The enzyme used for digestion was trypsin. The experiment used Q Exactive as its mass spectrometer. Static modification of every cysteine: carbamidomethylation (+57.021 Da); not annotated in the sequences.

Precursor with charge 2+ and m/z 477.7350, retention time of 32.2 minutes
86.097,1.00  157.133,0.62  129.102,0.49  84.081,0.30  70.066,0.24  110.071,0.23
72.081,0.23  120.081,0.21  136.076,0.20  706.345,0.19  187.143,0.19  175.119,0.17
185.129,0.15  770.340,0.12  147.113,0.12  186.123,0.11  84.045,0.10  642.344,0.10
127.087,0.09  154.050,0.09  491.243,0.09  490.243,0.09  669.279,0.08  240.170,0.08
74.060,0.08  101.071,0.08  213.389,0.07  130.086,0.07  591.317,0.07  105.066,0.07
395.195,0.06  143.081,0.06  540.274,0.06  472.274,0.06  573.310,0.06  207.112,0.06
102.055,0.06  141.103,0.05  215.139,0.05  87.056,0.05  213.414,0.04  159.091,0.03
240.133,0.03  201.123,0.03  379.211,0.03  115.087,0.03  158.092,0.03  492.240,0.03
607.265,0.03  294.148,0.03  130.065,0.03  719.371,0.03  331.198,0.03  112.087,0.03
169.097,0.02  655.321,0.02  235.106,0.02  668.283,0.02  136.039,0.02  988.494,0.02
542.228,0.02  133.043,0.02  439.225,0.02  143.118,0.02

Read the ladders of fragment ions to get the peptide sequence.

Precursor: m/z 477.7350; charge: 2+; neutral mass: 953.455 Da.

Reading from the C-terminal end, the y series starts at water plus a proton (19.018):
y1 147.113: +128.095 = K
y2 294.148: +147.035 = M(+15.99)
y3 395.195: +101.047 = T
y4 542.228: +147.033 = M(+15.99)
y5 655.321: +113.093 = L/I
y6 770.340: +115.019 = D
From the final y ion to the full peptide (MH+): 184.12 = a gap that may be A + L/I (this step gives no order)

Result: <gap 184.12>DLM[Oxidation]TM[Oxidation]K, incomplete where a mass is shown. L is written for L/I.

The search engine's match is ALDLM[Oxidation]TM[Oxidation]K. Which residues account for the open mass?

Gap 184.12 -> AL (184.121)
Calculated mass 953.456 Da; observed 953.455 Da.

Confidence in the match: near certain, 99%
Interpreted peaks: 86.10 (L/I immonium); 157.13 (a2); 129.10 (y1-18); 84.08 (K-17 immonium); 706.35 (y6-64); 185.13 (b2); 770.34 (y6); 147.11 (y1); 74.06 (T immonium); 130.09 (y1-17); 591.32 (y5-64); 395.20 (y3); 294.15 (y2); 331.20 (y3-64); 655.32 (y5); 542.23 (y4)